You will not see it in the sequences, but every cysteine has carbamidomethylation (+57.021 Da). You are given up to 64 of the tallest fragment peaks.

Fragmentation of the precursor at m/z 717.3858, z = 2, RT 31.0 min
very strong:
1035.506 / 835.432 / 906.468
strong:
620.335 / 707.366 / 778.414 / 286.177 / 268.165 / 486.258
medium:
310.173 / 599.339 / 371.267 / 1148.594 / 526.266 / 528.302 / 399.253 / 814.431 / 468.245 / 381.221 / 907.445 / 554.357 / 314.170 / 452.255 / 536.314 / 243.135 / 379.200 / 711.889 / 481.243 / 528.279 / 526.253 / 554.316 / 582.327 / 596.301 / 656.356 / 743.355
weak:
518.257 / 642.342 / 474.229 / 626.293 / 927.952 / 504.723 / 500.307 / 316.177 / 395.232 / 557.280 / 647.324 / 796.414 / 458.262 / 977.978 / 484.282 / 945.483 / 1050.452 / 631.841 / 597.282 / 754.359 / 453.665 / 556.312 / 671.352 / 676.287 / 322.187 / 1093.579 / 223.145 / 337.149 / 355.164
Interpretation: ATLIEAGASPAAAYK, near certain, 99%
Theoretical neutral mass: 1432.7562 Da
Intensity explained: 73%
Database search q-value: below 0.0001
Source protein: Glutamate 5-kinase (proB, B8GYI6)
Organism: Caulobacter vibrioides
Observed mass: 1432.757 Da
Interpreted peaks: 1035.506 -> y11 | 835.432 -> y9 | 906.468 -> y10 | 620.335 -> y6 | 707.366 -> y7 | 778.414 -> y8 | 286.177 -> b3 | 268.165 -> b3-18 | 310.173 -> y2 | 599.339 -> b6 | 371.267 -> a4 | 1148.594 -> y12 | 528.302 -> b5 | 399.253 -> b4 | 814.431 -> b9 | 381.221 -> y3 | 314.170 -> IEA internal | 452.255 -> y4 | 243.135 -> IE internal | 656.356 -> b7 | 518.257 -> y11^2 | 500.307 -> a5 | 796.414 -> b9-18

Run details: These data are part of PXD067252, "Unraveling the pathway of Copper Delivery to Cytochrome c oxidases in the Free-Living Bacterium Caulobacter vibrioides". The sample derives from Caulobacter vibrioides NA1000. Enzymatic digestion was performed using trypsin. Data were collected on timsTOF Pro.